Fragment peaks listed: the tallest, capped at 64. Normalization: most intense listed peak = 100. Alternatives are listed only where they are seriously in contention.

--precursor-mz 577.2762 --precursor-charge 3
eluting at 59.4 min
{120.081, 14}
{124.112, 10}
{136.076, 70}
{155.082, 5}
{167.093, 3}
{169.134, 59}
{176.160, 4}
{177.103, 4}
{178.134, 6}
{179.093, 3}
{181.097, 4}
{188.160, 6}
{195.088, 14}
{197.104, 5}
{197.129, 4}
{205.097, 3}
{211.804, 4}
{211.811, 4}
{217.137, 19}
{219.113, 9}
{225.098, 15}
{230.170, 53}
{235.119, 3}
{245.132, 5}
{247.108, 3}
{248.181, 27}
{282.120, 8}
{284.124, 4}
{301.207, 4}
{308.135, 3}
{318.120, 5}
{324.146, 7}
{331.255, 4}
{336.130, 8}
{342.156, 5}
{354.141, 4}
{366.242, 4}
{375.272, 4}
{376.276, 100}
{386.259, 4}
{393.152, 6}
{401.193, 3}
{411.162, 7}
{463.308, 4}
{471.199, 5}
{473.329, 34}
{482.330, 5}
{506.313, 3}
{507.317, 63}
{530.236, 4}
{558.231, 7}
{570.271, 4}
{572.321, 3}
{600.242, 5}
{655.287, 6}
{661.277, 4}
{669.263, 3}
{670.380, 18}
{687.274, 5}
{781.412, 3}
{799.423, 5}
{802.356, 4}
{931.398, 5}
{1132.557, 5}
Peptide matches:
* LMESHGFEEYMK[+229.1629] 99%
Monoisotopic mass: 1728.8054 Da
Explained intensity: 62%
Cleavages seen: 8 of 11
Organism: Mus musculus
Peak assignments:
376.276	y(1)
136.076	imm Y
507.317	y(2)
230.170	tag ion
217.137	a(2)
670.380	y(3)
225.098	int. SH
195.088	int. HG
120.081	imm F
282.120	int. SHG
336.130	int. ESH-H2O
411.162	int. ESHG
655.287	b(6)
799.423	y(4)
931.398	b(8)
1132.557	y(7)
471.199	int. HGFE
245.132	b(2)
197.104	int. SH-CO
342.156	int. HGF
802.356	b(7)
354.141	int. ESH
177.103	int. GF-CO
167.093	int. HG-CO
205.097	int. GF
781.412	y(4)-H2O

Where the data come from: Sample source (organism): Mus musculus. The sample: material: liver. Digestion was done with trypsin. Data acquired on Q Exactive HF.